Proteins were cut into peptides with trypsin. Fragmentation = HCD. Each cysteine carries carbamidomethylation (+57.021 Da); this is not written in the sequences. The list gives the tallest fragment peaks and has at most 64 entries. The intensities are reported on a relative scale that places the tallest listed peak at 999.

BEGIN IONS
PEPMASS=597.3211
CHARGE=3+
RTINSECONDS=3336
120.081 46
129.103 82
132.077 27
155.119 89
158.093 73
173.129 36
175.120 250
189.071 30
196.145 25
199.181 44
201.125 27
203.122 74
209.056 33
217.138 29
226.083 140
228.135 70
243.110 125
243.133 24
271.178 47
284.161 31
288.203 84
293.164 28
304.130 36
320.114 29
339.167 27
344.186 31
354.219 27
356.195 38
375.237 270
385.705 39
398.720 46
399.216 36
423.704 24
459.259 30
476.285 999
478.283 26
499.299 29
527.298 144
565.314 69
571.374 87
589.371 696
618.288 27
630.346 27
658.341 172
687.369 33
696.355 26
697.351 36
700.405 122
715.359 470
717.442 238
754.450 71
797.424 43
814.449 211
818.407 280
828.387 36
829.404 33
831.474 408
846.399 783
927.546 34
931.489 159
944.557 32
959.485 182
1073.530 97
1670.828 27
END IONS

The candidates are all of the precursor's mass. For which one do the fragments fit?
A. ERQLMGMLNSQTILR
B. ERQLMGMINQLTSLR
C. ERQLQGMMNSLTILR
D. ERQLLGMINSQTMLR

ERQLMGMINQLTSLR, candidate B. Match counts for b and y ions: 11 for A, 14 for B, 3 for C and 3 for D.

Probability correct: 99%
Marked peaks:
y1-NH3: 158.093
int. SL-CO: 173.129
y1: 175.120
int. MG: 189.071
int. SL: 201.125
int. IN: 228.135
int. NQ: 243.110
y2-NH3: 271.178
y2: 288.203
int. MGM: 320.114
int. INQ: 356.195
y3: 375.237
b7 2+: 423.704
y4-NH3: 459.259
y4: 476.285
a4: 499.299
b4: 527.298
y5: 589.371
a5: 630.346
b5: 658.341
a6: 687.369
b6-H2O: 697.351
y6-NH3: 700.405
b6: 715.359
y7-NH3: 814.449
a7: 818.407
b7-H2O: 828.387
y7: 831.474
b7: 846.399
a8: 931.489
y8: 944.557
b8: 959.485
b9: 1073.530